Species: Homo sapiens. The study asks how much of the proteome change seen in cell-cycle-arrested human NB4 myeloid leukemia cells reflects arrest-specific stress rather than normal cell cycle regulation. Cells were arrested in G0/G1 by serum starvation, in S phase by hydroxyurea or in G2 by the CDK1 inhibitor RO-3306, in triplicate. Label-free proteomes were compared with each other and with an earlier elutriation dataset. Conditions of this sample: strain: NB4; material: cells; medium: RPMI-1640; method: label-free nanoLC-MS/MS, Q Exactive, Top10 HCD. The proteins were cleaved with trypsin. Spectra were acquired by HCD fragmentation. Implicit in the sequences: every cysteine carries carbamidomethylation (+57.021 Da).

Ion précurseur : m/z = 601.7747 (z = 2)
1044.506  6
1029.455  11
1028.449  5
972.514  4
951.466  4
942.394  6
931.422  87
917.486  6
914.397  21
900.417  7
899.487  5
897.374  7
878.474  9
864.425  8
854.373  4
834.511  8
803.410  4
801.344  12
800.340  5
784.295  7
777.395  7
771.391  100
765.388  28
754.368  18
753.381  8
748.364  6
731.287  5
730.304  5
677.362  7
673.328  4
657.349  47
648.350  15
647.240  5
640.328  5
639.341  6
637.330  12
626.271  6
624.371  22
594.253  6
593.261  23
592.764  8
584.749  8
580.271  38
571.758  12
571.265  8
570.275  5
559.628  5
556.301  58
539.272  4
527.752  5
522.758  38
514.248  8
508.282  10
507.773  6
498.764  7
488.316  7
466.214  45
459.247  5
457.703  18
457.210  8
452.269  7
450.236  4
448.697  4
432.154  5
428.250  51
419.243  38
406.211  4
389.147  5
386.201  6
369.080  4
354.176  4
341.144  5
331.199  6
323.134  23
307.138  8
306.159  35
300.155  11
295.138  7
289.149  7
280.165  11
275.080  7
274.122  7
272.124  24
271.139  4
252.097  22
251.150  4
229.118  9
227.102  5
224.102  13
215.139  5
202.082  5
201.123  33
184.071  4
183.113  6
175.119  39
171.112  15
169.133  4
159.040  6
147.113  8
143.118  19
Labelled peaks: 771.39 y6+; 931.42 y7+; 556.30 y4+; 657.35 y5+; 466.21 y7++; 175.12 y1+; 522.76 y8++; 419.24 y3+; 306.16 y2+; 272.12 b2+; 593.26 precursor-NH3++; 914.40 y7-NH3+; 457.70 y7-NH3++; 754.37 y6-NH3+; 514.25 y8-NH3++; 457.21 y7-H2O++; 592.76 precursor-H2O++; 753.38 y6-H2O+; 274.12 int. LC; 275.08 int. CN; 1044.51 y8+; 386.20 y6++; 159.04 b1+; 639.34 y5-H2O+; 640.33 y5-NH3+; 647.24 b5+; 432.15 b3+; 539.27 y4-NH3+; 251.15 int. HL
Peptide: (carb)-DLCNTHLMR (prob. 99%)
Modified residues: carbamylation on the N-terminus; Monoisotopic mass: 1201.5332 Da; Intensity explained: 51%; Bond coverage: 8 of 8; Protein: DNA-dependent protein kinase catalytic subunit (PRKDC, P78527); Position in protein: 1362-1370; Taxon: Homo sapiens; Precursor neutral mass: 1201.535 Da; Order not shown by the fragments: none